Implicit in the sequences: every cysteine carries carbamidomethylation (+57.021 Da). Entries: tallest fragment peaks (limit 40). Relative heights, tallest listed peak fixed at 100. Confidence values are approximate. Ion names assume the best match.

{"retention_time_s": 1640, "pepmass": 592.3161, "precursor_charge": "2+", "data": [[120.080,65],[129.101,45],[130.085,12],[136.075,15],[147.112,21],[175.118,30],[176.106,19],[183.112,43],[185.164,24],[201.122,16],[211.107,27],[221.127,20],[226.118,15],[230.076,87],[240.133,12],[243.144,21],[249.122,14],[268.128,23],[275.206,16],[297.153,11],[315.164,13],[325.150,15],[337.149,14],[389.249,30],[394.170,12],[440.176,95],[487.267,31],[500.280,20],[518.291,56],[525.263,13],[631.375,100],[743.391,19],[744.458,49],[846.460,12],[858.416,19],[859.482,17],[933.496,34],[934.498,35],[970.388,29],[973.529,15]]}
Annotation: y1-18 at 129.10, y1-17 at 130.09, y1 at 147.11, a2 at 183.11, b2 at 211.11, GGD internal at 230.08, a3 at 240.13, NK internal at 243.14, b3 at 268.13, y2 at 275.21, a4 at 297.15, b4 at 325.15, y3 at 389.25, b5 at 440.18, y9(2+) at 487.27, y4-18 at 500.28, y4 at 518.29, y5 at 631.38, y6 at 744.46, y7 at 859.48, y9 at 973.53
Likeliest peptide: [Gln->pyro-Glu]-QVGGDIIENKK, secure
Modifications: cyclisation to pyroglutamate on the N-terminus
Elemental formula: C51H86N14O18
Theoretical neutral mass: 1182.6245 Da
Precursor mass error: -5.7 ppm
Share of listed intensity explained: 64%
From protein: Polyprenyl synthetase (Fjoh_1263, A5FKH2)
Protein positions: 224-234
Protein's organism: Flavobacterium johnsoniae
Neutral mass: 1182.618 Da

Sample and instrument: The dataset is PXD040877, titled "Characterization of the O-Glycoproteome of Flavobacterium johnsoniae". This one is from Flavobacterium johnsoniae UW101. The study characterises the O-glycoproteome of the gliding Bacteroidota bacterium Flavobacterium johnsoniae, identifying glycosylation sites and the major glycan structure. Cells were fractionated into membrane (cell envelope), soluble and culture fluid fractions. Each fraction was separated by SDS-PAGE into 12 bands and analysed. Experimental condition: strain: UW101; material: soluble fraction; extract: SDS-PAGE gel bands, trypsin digest. The digestion used trypsin. The measurements were made on Orbitrap Fusion Lumos.